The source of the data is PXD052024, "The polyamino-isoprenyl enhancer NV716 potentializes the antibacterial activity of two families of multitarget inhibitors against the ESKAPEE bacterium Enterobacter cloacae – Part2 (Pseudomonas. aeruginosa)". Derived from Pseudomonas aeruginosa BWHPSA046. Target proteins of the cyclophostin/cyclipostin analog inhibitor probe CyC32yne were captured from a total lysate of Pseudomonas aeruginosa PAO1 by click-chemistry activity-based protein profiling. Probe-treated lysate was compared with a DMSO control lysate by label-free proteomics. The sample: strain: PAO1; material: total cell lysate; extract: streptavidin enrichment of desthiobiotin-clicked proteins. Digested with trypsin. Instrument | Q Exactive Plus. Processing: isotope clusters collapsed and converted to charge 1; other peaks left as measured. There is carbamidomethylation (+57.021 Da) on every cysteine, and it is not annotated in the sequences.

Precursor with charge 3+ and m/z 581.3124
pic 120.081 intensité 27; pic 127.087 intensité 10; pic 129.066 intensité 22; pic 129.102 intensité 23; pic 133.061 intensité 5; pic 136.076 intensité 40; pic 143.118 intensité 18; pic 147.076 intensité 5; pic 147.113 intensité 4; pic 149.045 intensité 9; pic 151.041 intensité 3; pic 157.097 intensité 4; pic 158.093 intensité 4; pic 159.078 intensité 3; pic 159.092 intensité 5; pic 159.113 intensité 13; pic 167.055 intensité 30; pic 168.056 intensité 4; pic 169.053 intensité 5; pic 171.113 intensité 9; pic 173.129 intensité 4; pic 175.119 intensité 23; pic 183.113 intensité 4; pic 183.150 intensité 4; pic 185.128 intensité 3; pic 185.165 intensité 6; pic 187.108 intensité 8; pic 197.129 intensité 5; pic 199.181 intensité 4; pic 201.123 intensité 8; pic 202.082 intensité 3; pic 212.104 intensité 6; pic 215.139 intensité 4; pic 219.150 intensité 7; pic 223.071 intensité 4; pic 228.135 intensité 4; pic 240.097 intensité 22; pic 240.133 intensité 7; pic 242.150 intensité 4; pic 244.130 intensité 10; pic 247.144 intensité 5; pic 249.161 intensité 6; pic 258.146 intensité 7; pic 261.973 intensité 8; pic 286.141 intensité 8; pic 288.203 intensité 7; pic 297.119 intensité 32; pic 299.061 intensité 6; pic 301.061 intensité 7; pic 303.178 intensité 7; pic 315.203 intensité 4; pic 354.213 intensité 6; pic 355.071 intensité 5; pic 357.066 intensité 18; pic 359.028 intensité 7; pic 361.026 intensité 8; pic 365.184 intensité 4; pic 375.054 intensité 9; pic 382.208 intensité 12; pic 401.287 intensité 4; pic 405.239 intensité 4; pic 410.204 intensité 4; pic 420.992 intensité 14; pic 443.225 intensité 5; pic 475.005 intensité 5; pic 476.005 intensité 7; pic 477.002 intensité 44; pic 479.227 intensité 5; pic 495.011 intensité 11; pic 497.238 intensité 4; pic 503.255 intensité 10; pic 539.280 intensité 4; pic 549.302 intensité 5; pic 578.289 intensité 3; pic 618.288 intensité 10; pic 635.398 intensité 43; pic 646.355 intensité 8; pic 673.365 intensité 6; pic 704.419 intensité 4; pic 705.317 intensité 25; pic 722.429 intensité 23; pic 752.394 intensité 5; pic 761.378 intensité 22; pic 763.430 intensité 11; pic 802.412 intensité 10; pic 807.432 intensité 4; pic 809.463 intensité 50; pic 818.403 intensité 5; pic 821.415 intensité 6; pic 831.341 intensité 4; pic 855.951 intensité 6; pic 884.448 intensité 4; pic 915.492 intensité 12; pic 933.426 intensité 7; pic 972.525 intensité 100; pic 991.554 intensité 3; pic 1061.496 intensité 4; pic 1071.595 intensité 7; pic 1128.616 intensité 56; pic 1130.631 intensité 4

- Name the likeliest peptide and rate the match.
  EQGLSVGVYSSPHLLR - 99%

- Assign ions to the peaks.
  175.119: y_1, 288.203: y_2, 401.287: y_3, 635.398: y_5, 722.429: y_6, 809.463: y_7, 405.239: y_7 2+, 972.525: y_8, 1071.595: y_9, 1128.616: y_10, 158.093: y_1-NH3, 704.419: y_6-H2O, 240.097: b_2-H2O, 297.119: b_3-H2O, 410.204: b_4-H2O, 497.238: b_5-H2O, 752.394: b_8-H2O, 240.133: int(GLS-H2O), 244.130: int(SVG), 258.146: int(GLS), 136.076: Imm-Y